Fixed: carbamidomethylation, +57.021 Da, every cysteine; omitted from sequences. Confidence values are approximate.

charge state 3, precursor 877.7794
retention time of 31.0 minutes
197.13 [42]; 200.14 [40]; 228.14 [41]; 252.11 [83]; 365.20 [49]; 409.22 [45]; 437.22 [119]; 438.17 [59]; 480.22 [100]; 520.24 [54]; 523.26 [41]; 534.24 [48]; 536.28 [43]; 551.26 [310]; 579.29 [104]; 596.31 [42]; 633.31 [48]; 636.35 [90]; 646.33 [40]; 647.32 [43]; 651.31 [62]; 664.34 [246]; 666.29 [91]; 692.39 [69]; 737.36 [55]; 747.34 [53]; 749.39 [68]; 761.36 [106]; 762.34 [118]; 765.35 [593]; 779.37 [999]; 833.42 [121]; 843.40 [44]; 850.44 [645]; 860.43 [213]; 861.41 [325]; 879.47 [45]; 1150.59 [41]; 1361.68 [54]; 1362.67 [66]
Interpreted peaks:
633.31 y5
833.42 b15-H2O^2
879.47 b8
1150.59 y10
1361.68 y12
Leading candidate: QLTSHAQIIYDPNTTTTILEEDK - possible
Neutral mass: 2630.316 Da

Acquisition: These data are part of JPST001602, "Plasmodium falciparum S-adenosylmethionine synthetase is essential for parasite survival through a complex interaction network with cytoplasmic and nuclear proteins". Recorded for this sample: organism: Plasmodium falciparum; strain: NF54; extract: streptavidin pull-down of biotinylated proteins; method: nanoLC-MS/MS Orbitrap Exploris 480 DDA positive mode. Proteins were digested with trypsin. Precursor fragmentation: HCD.